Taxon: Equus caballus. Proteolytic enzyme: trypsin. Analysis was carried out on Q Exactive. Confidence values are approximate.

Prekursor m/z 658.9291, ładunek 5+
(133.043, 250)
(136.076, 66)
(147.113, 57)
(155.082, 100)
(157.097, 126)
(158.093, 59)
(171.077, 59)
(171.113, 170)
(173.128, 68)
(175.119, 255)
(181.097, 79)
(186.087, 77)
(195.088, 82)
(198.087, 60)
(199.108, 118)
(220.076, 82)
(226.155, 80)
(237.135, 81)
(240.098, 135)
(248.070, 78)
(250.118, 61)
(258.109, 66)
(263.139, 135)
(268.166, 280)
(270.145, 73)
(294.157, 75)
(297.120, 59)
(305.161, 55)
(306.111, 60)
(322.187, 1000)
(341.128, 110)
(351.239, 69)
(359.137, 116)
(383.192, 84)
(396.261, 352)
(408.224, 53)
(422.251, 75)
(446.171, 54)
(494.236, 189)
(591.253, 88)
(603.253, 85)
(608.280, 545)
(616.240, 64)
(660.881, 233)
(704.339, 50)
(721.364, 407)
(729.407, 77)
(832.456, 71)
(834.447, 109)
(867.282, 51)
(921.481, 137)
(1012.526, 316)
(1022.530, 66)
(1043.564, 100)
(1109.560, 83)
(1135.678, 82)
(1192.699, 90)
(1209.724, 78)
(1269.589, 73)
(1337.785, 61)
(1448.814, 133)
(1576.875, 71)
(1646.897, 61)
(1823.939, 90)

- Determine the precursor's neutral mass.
  Evaluating 5 × (m/z − 1.00728) gives 3289.609 Da.

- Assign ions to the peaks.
  y1 +R (175.119), y2 +F (322.187), y4 +GD (494.236), y5 +N (608.280), y6 +L (721.364), y7 +L (834.447), y8 +S (921.481), y9 +T (1022.530), y10 +S (1109.560), y11 +C[Carbamidomethyl] (1269.589), b4 (422.251), b10 (1135.678), b11 +G (1192.699), b12(2+) +Q (660.881), b13 +Q (1448.814), b14 +Q (1576.875), b15(2+) +S (832.456), b16 +C[Carbamidomethyl] (1823.939), y1-NH3 (158.093), y2-NH3 (305.161), y5-NH3 (591.253), y6-NH3 (704.339), internal VG (157.097), internal PT-CO (171.113), internal PT-H2O (181.097), internal GQ (186.087), internal GH (195.088), internal PT (199.108), internal SC[Carbamidomethyl]-CO (220.076), internal HV (237.135), internal SC[Carbamidomethyl] (248.070), internal GHV (294.157), internal C[Carbamidomethyl]PT-H2O (341.128), internal C[Carbamidomethyl]PT (359.137), internal SC[Carbamidomethyl]PT (446.171), immonium C(cam) (133.043)

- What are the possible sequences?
  KGHVLFRPTVGQQQSC[Carbamidomethyl]PTC[Carbamidomethyl]STSLLNGDFR (0.99)

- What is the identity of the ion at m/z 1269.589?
  You are looking at y11 at m/z 1269.589, which corresponds to the last 11 residues (CSTSLLNGDFR), charge 1+.

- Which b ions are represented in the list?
  b4, b10, b11, b12, b13, b14, b15 and b16.

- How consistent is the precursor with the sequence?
  Compared with the calculated m/z (658.9290), the error amounts to +0.2 ppm.